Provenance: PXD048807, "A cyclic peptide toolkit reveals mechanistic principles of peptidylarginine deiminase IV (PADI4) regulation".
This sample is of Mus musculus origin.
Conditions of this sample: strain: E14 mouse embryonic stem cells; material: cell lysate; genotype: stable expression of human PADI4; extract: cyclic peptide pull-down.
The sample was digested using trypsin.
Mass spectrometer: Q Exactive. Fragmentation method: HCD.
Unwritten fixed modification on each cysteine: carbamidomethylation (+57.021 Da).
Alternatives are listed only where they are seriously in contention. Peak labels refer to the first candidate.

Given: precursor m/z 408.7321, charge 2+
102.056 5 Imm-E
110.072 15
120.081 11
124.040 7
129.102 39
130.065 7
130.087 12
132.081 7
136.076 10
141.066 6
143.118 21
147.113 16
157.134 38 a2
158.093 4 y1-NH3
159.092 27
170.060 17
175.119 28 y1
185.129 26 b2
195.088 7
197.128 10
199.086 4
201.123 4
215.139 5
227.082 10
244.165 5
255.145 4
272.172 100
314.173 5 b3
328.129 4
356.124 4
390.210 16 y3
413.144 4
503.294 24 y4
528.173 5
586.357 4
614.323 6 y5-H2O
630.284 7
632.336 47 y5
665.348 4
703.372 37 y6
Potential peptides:
1) LAELSQR, 99%
Error: -0.6 ppm | Share of listed intensity explained: 39% | Protein: Microtubule-actin cross-linking factor 1, isoforms 1/2/3/4 (Macf1, Q9QXZ0) | Protein's organism: Mus musculus | Precursor neutral mass: 815.450 Da | Residues whose order the peaks leave open: S5-Q6